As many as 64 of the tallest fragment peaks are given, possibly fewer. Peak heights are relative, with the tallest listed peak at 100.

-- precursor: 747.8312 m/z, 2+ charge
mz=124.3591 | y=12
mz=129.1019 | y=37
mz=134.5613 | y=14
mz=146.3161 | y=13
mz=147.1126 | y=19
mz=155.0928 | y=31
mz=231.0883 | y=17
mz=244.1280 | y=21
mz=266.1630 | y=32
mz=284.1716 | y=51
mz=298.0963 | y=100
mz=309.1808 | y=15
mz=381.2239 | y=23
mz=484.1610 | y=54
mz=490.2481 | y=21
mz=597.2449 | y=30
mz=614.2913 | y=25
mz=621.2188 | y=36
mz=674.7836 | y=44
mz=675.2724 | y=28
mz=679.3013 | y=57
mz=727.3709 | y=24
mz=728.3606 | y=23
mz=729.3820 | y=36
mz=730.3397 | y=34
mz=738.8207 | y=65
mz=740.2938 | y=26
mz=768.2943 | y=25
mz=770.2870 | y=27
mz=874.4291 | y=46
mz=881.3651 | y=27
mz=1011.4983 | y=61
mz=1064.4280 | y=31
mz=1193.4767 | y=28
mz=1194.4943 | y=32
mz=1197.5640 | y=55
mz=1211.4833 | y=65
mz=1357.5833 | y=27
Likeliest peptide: HC[+57.0215]ADHFLNSEHK
Conf.: high
Precursor error: +0.6 ppm | Share of listed intensity explained: 70% | Bonds covered: 8 of 11 | Protein's organism: Homo sapiens | Precursor neutral mass: 1493.648 Da | Stretches of unproven order: A3-D4, N8-E10
Interpreted peaks: 147.1126: y1, 284.1716: y2, 614.2913: y5, 727.3709: y6, 1011.4983: y8, 1197.5640: y10, 1357.5833: y11, 679.3013: y11++, 298.0963: b2, 484.1610: b4, 621.2188: b5, 768.2943: b6, 881.3651: b7, 1211.4833: b10, 674.7836: b11++, 129.1019: y1-H2O, 266.1630: y2-H2O, 1064.4280: b9-H2O, 1193.4767: b10-H2O, 597.2449: b10-H2O++, 740.2938: a6, 738.8207: p-H2O++

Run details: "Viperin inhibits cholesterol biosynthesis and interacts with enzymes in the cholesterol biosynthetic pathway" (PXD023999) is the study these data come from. The sample was sourced from Homo sapiens. Sample conditions: strain: HEK293T; material: cells; genotype: 3x-FLAG-viperin overexpression; treatment: anti-FLAG pull-down; extract: anti-FLAG immunoprecipitation. The proteins had been digested by trypsin. The spectra come from Orbitrap Fusion, and fragmentation was by HCD.